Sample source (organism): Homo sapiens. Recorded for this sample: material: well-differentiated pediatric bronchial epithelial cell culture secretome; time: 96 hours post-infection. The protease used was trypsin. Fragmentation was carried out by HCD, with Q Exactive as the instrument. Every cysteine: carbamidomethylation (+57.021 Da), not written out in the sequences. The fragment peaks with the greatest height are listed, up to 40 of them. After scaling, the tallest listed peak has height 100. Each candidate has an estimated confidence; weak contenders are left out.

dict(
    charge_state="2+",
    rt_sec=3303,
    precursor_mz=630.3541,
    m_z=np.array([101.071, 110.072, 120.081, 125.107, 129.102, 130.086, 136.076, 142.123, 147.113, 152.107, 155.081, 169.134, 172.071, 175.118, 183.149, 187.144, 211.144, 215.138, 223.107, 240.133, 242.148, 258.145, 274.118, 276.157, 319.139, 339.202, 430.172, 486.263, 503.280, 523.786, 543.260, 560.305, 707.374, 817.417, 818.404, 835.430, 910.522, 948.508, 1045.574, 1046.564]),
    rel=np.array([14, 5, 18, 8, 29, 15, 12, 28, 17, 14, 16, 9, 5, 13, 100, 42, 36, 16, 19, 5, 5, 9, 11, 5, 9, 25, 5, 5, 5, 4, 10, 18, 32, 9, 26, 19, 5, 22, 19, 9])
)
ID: LTPLQFGNLQ(deam)K
Est. probability: 0.95
Close rivals: LTPLQFGN(deam)LQK, 0.05
PTMs: deamidation on Q10; Molecular formula: C58H94N14O17; Precursor mass error: +1.2 ppm; Matched intensity: 51%; Bond coverage: 8 of 10; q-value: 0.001; Precursor neutral mass: 1258.694 Da
Matched peaks under the best match: 101.07: imm. Q; 120.08: imm. F; 129.10: y1-H2O; 130.09: y1-NH3; 147.11: y1; 187.14: a2; 215.14: b2; 258.15: y2-H2O; 276.16: y2; 319.14: internal-FGN; 339.20: internal-PLQ; 486.26: y4-NH3; 503.28: y4; 560.31: y5; 707.37: y6; 818.40: y7-NH3; 835.43: y7; 948.51: y8; 1045.57: y9